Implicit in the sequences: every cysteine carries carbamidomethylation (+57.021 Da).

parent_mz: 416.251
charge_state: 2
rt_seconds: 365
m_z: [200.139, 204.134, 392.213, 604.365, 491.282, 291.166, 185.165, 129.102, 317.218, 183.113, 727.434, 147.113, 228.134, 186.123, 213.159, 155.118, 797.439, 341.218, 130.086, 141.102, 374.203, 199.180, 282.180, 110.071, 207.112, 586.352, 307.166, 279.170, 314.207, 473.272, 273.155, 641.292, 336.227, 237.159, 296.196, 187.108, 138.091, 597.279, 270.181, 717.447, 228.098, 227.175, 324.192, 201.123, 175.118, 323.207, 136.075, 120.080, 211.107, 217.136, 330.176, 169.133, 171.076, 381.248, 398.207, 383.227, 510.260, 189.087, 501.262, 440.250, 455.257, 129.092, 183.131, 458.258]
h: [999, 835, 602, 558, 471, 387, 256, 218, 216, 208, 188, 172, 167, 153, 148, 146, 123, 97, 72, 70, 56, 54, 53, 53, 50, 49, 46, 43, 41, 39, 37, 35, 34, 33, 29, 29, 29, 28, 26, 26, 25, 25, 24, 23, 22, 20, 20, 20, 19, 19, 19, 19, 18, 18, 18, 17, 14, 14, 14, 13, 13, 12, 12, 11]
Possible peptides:
- NLLVTSGK: 99%
Modifications: none
Molecular formula: C36H66N10O12
Calculated monoisotopic mass: 830.4862 Da
Explained intensity: 80%
Neutral mass: 830.487 Da
Fragment annotation:
y1-H2O: 129.10
y1-NH3: 130.09
y1: 147.11
TS-H2O internal: 171.08
VT-H2O internal: 183.11
LV-CO internal: 185.17
y2-H2O: 186.12
y2-NH3: 187.11
TS internal: 189.09
LL-CO internal: 199.18
a2: 200.14
VT internal: 201.12
y2: 204.13
b2-NH3: 211.11
LV internal: 213.16
LL internal: 227.18
b2: 228.13
y3-H2O: 273.16
y3: 291.17
LVT-H2O internal: 296.20
LVT internal: 314.21
b3-H2O: 323.21
b3-NH3: 324.19
b3: 341.22
y4-H2O: 374.20
y4: 392.21
y5-H2O: 473.27
y5: 491.28
y6-H2O: 586.35
y6: 604.37
y7: 717.45

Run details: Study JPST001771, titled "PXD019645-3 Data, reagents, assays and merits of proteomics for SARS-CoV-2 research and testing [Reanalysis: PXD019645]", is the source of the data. Proteins were proteolysed with trypsin. What were the spectra measured on? Orbitrap Fusion Lumos.